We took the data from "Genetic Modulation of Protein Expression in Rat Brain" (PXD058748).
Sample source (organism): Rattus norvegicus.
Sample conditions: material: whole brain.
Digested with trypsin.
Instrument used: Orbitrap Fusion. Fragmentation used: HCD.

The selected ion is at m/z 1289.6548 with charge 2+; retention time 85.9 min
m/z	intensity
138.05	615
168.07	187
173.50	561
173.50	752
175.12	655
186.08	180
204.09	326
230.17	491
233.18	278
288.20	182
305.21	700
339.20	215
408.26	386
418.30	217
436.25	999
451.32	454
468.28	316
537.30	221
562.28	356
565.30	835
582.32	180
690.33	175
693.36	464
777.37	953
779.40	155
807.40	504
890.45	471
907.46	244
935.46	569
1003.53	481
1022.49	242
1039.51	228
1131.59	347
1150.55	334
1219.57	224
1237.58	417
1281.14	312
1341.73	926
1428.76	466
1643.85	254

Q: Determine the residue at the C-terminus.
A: That is arginine (R).

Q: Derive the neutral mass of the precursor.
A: Result 2577.295 Da; calc: (m/z − 1.00728) × 2.

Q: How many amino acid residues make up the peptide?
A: It contains 19 residues.

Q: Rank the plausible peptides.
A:
1. (+304.21)-MEQNQSQSPLQLLSQC(+57.02)NIR [99%]

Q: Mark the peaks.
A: 436.25 b(1); 777.37 y(6); 1341.73 y(11); 565.30 b(2); 305.21 cleaved tag; 175.12 y(1); 935.46 b(5); 807.40 b(4); 1003.53 y(8); 890.45 y(7); 1428.76 y(12); 693.36 b(3); 1237.58 b(8); 408.26 a(1); 562.28 y(4); 1131.59 y(9); 1150.55 b(7); 1281.14 prec-NH3^2; 1643.85 y(14); 907.46 a(5); 1022.49 b(6); 1219.57 b(8)-H2O; 537.30 a(2); 339.20 int. PLQ; 288.20 y(2); 690.33 y(5); 779.40 a(4)

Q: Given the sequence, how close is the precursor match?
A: The m/z calculates to 1289.6555, so the error is -0.5 ppm.

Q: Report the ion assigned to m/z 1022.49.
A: m/z 1022.49 is identified as b(6), representing the first 6 residues (MEQNQS), charge 1+.